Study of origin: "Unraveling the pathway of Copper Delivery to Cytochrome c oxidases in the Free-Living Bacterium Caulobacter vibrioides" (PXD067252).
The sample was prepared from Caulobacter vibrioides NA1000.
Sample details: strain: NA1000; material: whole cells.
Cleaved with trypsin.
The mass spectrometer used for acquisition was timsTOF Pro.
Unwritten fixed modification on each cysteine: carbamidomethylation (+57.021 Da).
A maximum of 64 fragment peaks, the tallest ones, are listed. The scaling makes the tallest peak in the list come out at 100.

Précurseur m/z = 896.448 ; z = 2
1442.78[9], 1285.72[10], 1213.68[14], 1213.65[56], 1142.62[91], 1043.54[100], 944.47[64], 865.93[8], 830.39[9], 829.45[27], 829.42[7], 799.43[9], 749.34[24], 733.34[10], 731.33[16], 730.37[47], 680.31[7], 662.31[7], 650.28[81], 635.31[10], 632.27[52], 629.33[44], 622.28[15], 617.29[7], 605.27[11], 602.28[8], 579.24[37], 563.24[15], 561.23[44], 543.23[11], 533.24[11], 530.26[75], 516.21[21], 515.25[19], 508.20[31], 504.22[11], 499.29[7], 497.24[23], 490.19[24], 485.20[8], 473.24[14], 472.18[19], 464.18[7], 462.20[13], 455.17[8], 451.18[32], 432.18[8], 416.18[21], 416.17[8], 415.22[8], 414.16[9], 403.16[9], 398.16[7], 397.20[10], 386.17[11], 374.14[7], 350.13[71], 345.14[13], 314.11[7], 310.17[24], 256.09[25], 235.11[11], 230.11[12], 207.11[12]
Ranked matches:
* SFDTGAAVVDVTVGYYK	almost certain, 99%
Elemental formula: C82H122N18O27 | Monoisotopic mass: 1790.8727 Da | Explained intensity: 72% | Bond coverage: 14 of 16 | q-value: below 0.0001 | Protein: TonB-dependent receptor SucA (CCNA_01194, A0A0H3C7C3) | Species: Caulobacter vibrioides | Observed mass: 1790.881 Da | Stretches of unproven order: S1-F2, Y16-K17
Peaks accounted for:
1442.78[9] (y14), 1285.72[10] (?), 1213.68[14] (?), 1213.65[56] (y11), 1142.62[91] (y10), 1043.54[100] (y9), 944.47[64] (y8), 865.93[8] (?), 830.39[9] (b9-H2O), 829.45[27] (y7), 829.42[7] (?), 799.43[9] (?), 749.34[24] (b8), 733.34[10] (?), 731.33[16] (b8-H2O), 730.37[47] (y6), 680.31[7] (?), 662.31[7] (?), 650.28[81] (b7), 635.31[10] (?), 632.27[52] (b7-H2O), 629.33[44] (y5), 622.28[15] (a7), 617.29[7] (?), 605.27[11] (?), 602.28[8] (?), 579.24[37] (b6), 563.24[15] (?), 561.23[44] (b6-H2O), 543.23[11] (?), 533.24[11] (?), 530.26[75] (y4), 516.21[21] (?), 515.25[19] (?), 508.20[31] (b5), 504.22[11] (?), 499.29[7] (?), 497.24[23] (?), 490.19[24] (b5-H2O), 485.20[8] (?), 473.24[14] (y3), 472.18[19] (?), 464.18[7] (?), 462.20[13] (?), 455.17[8] (?), 451.18[32] (b4), 432.18[8] (?), 416.18[21] (?), 416.17[8] (?), 415.22[8] (VDVT internal), 414.16[9] (?), 403.16[9] (?), 398.16[7] (?), 397.20[10] (?), 386.17[11] (?), 374.14[7] (?), 350.13[71] (b3), 345.14[13] (DTGA internal), 314.11[7] (?), 310.17[24] (y2), 256.09[25] (?), 235.11[11] (b2), 230.11[12] (TGA internal), 207.11[12] (a2)